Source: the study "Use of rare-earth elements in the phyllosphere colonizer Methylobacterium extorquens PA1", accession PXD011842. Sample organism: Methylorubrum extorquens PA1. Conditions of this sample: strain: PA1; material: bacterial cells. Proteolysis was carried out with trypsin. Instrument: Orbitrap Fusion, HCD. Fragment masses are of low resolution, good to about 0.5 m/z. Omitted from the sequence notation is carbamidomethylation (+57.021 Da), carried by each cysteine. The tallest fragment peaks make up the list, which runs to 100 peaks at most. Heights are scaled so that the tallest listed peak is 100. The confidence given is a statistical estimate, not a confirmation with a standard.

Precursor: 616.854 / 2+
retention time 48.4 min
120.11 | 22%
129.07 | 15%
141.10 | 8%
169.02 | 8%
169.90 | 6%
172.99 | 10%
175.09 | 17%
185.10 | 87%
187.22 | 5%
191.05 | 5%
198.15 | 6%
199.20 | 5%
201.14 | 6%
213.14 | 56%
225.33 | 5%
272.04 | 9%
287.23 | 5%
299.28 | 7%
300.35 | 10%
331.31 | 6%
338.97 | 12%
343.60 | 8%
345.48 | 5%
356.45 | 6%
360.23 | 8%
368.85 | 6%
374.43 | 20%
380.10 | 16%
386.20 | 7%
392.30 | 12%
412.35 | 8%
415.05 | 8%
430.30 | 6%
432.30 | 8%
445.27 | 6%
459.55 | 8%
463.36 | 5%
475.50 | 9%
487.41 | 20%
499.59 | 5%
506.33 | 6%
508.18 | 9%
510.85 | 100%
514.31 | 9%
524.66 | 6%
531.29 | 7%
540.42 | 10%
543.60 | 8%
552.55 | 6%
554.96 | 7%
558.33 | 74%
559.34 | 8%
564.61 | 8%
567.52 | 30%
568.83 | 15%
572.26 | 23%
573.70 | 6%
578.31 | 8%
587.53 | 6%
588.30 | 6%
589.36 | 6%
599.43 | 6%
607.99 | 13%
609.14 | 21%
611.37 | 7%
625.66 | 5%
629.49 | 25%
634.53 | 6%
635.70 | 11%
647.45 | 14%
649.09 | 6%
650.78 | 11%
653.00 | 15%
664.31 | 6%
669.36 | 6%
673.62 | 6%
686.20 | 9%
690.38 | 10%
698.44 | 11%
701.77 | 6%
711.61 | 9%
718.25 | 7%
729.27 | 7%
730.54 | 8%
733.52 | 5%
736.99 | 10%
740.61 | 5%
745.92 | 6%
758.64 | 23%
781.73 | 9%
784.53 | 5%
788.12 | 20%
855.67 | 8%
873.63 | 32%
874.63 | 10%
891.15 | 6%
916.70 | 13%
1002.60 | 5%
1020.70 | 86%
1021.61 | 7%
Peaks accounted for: 175.09: y1+ | 374.43: y3+ | 487.41: y4+ | 558.33: y5+ | 629.49: y6+ | 758.64: y7+ | 380.10: y7++ | 873.63: y8+ | 1020.70: y9+ | 510.85: y9++ | 567.52: y10++ | 213.14: b2+ | 360.23: b3+ | 475.50: b4+ | 740.61: y7-H2O+ | 1002.60: y9-H2O+ | 185.10: a2+ | 607.99: precursor-H2O++ | 120.11: F immonium | 559.34: y5+ M+1 | 874.63: y8+ M+1 | 1021.61: y9+ M+1
Top candidate: VLFDEAAIAKR
Conf.: 0.99
Calculated mass: 1231.6925 Da
Intensity explained: 51%
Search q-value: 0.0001
Protein: Hypoxanthine phosphoribosyltransferase (hpt, A0A2N9AQD2)
Residues: 35-45
Residues the ladder does not order: A9-K10